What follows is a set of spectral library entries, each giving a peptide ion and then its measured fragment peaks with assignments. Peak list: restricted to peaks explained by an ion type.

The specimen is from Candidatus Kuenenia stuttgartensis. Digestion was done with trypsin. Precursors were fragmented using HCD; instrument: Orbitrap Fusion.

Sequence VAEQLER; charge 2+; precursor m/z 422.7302
{143.119, 63} [a2];
{158.093, 16} [y1-NH3];
{171.114, 35} [b2];
{175.120, 61} [y1];
{304.163, 16} [y2];
{417.248, 26} [y3];
{545.307, 48} [y4];
{656.340, 18} [y5-H2O];
{674.350, 94} [y5];
{745.387, 100} [y6]
Conf.: 99%

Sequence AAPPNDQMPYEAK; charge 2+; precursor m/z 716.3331
{129.103, 6} [y1-H2O];
{130.087, 3} [y1-NH3];
{136.077, 6} [imm Y];
{147.114, 7} [y1];
{200.141, 1} [y2-H2O];
{218.151, 10} [y2];
{240.136, 1} [b3];
{309.157, 1} [internal PPN];
{327.132, 1} [internal PND];
{329.184, 2} [y3-H2O];
{347.195, 1} [y3];
{390.168, 3} [internal PYE];
{424.185, 5} [internal PPND];
{552.245, 2} [internal PPNDQ];
{586.232, 1} [internal PNDQM];
{596.772, 13} [y10²⁺];
{607.312, 9} [y5];
{636.294, 1} [y11-H2O²⁺];
{636.786, 2} [y11-NH3²⁺];
{645.299, 100} [y11²⁺];
{683.286, 10} [internal PPNDQM];
{738.354, 3} [y6];
{849.384, 1} [y7-NH3];
{866.413, 3} [y7];
{981.440, 3} [y8];
{1095.483, 3} [y9];
{1192.537, 12} [y10];
{1289.590, 2} [y11]
Conf.: 99%

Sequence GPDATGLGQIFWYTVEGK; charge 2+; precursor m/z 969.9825
{204.135, 41} [y2];
{270.110, 53} [b3];
{315.168, 27} [y3-H2O];
{333.179, 34} [y3];
{341.147, 27} [b4];
{424.185, 28} [b5-H2O];
{432.247, 28} [y4];
{533.296, 49} [y5];
{594.291, 35} [b7-H2O];
{696.360, 62} [y6];
{882.440, 44} [y7];
{1029.509, 51} [y8];
{1142.596, 34} [y9];
{1327.675, 100} [y11];
{1497.782, 44} [y13]
Conf.: 99%